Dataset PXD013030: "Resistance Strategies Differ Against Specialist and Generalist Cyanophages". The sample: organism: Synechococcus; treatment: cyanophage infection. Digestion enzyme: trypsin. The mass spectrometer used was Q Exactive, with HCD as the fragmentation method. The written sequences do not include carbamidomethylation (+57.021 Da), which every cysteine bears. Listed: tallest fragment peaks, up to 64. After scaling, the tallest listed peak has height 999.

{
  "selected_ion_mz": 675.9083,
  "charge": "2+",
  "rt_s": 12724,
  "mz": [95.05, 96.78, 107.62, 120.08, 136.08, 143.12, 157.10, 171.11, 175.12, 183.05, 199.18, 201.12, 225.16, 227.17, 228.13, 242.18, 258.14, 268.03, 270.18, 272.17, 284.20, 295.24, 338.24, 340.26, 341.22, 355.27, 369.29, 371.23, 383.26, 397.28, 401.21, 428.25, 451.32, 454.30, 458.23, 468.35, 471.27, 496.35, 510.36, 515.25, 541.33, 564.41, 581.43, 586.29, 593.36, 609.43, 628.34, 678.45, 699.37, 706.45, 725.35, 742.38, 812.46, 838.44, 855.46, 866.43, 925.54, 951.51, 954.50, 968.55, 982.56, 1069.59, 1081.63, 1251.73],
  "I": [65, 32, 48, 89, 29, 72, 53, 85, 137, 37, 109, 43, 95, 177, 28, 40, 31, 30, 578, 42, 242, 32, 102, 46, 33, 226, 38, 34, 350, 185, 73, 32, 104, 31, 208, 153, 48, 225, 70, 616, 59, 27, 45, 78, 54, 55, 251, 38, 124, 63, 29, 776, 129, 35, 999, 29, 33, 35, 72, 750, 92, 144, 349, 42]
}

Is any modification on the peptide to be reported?
No, there is none to report.

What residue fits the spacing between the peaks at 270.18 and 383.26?
Difference 113.08, in line with leucine or isoleucine (L/I) (residue mass 113.08).

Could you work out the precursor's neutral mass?
Applying (m/z − 1.00728) × 2 yields 1349.802 Da.

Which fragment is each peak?
y(1)	175.12
y(3)	401.21
y(4)	458.23
y(5)	515.25
y(6)	628.34
y(7)	742.38
y(8)	855.46
y(9)	968.55
y(10)	1081.63
y(12)	1251.73
b(2)	157.10
b(3)	270.18
b(4)	383.26
b(5)	496.35
b(6)	609.43
y(7)-NH3	725.35
y(8)-NH3	838.44
b(7)-NH3	706.45
a(3)	242.18
a(4)	355.27
a(5)	468.35
a(6)	581.43
int. GI-CO	143.12
int. GI	171.11
int. IL-CO	199.18
int. IL	227.17
int. LN	228.13
int. GIL	284.20
int. ILL	340.26
int. LLN	341.22
int. GILL	397.28
int. LLLN	454.30

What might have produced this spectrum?
VGILLLNLGGPER (confidence 0.99)

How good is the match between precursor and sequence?
The m/z calculates to 675.9088, so the error is -0.8 ppm.

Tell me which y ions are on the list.
y1, y3, y4, y5, y6, y7, y8, y9, y10 and y12.

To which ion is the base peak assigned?
Identity of m/z 855.46: y(8) - the last 8 residues (LNLGGPER), charge 1+.